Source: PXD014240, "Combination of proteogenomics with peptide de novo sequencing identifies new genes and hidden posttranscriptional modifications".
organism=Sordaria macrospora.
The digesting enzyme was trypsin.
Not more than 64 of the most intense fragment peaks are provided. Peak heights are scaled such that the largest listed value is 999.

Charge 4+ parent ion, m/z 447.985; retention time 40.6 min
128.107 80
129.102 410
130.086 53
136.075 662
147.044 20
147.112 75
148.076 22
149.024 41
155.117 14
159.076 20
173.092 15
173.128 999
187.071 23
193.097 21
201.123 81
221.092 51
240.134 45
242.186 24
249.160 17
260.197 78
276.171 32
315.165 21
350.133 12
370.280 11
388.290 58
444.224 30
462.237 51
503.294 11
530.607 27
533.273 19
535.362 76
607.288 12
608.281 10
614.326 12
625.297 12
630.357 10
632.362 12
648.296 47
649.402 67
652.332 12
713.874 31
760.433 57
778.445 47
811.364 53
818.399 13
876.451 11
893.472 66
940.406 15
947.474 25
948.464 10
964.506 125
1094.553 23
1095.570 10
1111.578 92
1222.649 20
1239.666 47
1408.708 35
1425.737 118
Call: SIYGEKFADENFKLK
ID confidence: very strong
Lower-ranked matches: none
Chemical formula: C83H125N19O25
Species: Sordaria macrospora
Observed mass: 1787.911 Da
Peak assignments: [(129.10, "y1-H2O"), (130.09, "y1-NH3"), (136.08, "immonium Y"), (147.11, "y1"), (159.08, "int. GE-CO"), (173.13, "a2"), (187.07, "int. GE"), (193.10, "int. YG-CO"), (201.12, "b2"), (221.09, "int. YG"), (242.19, "y2-H2O"), (260.20, "y2"), (276.17, "int. KF"), (315.17, "int. GEK"), (350.13, "int. YGE"), (370.28, "y3-H2O"), (388.29, "y3"), (462.24, "int. GEKF"), (503.29, "int. NFKL"), (535.36, "y4"), (649.40, "y5"), (760.43, "y6-H2O"), (778.45, "y6"), (876.45, "y7-NH3"), (893.47, "y7"), (947.47, "y8-NH3"), (964.51, "y8"), (1094.55, "y9-NH3"), (1111.58, "y9"), (1222.65, "y10-NH3"), (1239.67, "y10"), (1408.71, "y12-NH3"), (1425.74, "y12")]